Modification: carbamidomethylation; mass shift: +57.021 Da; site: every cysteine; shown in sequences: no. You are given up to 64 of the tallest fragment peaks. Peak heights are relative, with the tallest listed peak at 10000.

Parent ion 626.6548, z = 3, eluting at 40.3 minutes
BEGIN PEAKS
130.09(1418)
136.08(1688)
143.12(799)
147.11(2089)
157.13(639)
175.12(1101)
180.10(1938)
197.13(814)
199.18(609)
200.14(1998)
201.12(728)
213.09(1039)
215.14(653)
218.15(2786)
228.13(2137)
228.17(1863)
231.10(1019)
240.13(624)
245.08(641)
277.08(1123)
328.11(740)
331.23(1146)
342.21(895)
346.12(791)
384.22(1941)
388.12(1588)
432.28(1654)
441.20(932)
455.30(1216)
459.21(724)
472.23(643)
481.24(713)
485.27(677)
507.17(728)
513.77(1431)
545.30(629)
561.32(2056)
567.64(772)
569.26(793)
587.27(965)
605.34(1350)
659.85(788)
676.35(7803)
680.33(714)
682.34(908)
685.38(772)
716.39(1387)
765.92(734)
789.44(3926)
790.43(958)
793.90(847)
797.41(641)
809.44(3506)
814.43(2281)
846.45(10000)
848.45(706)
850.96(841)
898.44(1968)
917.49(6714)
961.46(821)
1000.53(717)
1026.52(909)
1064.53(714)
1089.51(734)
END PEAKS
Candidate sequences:
1) VKNLTEEM[Oxidation]AGLDETIAK | very high
Share of listed intensity explained: 66% | Bonds covered: 14 of 16 | Residues whose order the peaks leave open: V1-K2, T5-E6
Peak identities:
m/z 130.09: y1-17
m/z 147.11: y1
m/z 197.13: internal-LT-18
m/z 200.14: y2-18
m/z 201.12: y2-17
m/z 213.09: internal-TE-18
m/z 215.14: internal-LT
m/z 218.15: y2
m/z 228.13: internal-NL
m/z 228.17: b2
m/z 231.10: internal-TE
m/z 245.08: internal-DE
m/z 277.08: internal-EM[Oxidation]
m/z 328.11: internal-DET-18
m/z 331.23: y3
m/z 342.21: b3
m/z 346.12: internal-DET
m/z 432.28: y4
m/z 455.30: b4
m/z 459.21: internal-LDET
m/z 472.23: b8-18^2
m/z 481.24: b8^2
m/z 507.17: internal-TEEM[Oxidation]
m/z 561.32: y5
m/z 676.35: y6
m/z 685.38: b6
m/z 789.44: y7
m/z 797.41: b7-17
m/z 814.43: b7
m/z 846.45: y8
m/z 917.49: y9
m/z 961.46: b8
m/z 1000.53: y10-64
m/z 1064.53: y10
m/z 1089.51: b10

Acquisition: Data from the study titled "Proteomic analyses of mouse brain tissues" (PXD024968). Organism of origin: Mus musculus. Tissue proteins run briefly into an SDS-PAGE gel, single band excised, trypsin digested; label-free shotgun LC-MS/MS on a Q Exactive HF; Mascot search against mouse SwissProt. Proteolysis was carried out with trypsin. The mass spectrometer used was Q Exactive HF, with HCD as the fragmentation method.